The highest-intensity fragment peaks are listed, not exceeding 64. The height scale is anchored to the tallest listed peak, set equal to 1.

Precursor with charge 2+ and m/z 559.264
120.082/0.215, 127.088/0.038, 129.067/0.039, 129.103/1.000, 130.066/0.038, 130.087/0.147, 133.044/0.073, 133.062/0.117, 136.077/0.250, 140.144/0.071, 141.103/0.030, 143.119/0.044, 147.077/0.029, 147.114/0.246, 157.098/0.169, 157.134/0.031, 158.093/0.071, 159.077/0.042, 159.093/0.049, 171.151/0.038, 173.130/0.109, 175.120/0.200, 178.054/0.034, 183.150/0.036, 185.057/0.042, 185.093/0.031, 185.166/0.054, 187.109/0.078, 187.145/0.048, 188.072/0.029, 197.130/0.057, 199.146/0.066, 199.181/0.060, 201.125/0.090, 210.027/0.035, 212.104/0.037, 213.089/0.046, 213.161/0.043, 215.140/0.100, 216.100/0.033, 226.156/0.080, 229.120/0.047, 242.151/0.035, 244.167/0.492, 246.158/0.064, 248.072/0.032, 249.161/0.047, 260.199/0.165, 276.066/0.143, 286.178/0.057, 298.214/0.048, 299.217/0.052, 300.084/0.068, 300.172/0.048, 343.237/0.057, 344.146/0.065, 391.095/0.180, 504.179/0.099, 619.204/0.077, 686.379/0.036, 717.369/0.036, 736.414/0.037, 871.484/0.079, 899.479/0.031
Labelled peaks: 129.103 [a(2)], 130.087 [y(1)-NH3], 133.044 [immonium C(cam)], 147.114 [y(1)], 157.098 [b(2)], 226.156 [y(2)-H2O], 244.167 [y(2)], 286.178 [y(5)^2], 343.237 [y(3)], 344.146 [int. DID], 391.095 [int. DC[Carbamidomethyl]D], 504.179 [int. DC[Carbamidomethyl]DI], 686.379 [y(6)]
ID: GVDC[Carbamidomethyl]DIDVPK
Estimated probability: 99%
Could also be: none
Theoretical neutral mass: 1116.5121 Da
Intensity explained: 45%
Protein match: Tyrosine-protein phosphatase non-receptor type 11 (PTPN11, Q06124)
Species: Homo sapiens
Observed mass: 1116.513 Da
Residues whose order the peaks leave open: G1-V2, D3-C4, I6-D7

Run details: This one is from Homo sapiens. Conditions of this sample: strain: Jurkat clone E6-1; material: cells; medium: RPMI-1640 with 10% FBS. Digestion of the proteins employed trypsin. Analysis was carried out on Q Exactive. Processing: isotope clusters collapsed and converted to charge 1; other peaks left as measured.